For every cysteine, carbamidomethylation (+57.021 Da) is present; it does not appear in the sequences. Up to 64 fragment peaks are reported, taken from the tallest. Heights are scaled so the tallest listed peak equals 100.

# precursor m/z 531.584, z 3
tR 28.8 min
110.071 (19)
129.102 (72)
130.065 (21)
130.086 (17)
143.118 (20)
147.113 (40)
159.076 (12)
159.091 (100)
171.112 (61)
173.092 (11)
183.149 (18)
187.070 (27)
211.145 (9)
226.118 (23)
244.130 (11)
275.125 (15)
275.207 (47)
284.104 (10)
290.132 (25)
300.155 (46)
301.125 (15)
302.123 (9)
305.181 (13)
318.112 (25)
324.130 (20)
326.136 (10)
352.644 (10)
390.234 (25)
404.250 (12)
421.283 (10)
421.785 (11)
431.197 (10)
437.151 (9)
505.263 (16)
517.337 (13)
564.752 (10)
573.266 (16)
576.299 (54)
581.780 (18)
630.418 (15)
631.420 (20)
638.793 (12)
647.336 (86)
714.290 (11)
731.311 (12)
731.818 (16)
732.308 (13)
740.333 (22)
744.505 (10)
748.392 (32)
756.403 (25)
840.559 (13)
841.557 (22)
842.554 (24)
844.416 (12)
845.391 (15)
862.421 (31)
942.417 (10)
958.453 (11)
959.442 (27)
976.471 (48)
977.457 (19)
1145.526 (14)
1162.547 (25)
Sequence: unidentified
Measured neutral mass: 1591.730 Da

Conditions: Species in the dataset: Homo sapiens and Mus musculus. Conditions of this sample: strain: C57BL/6; material: cerebellum; genotype: wild type; extract: whole tissue lysate (8 M urea); method: Orbitrap Exploris 480. The protease here was trypsin. Fragmentation = HCD.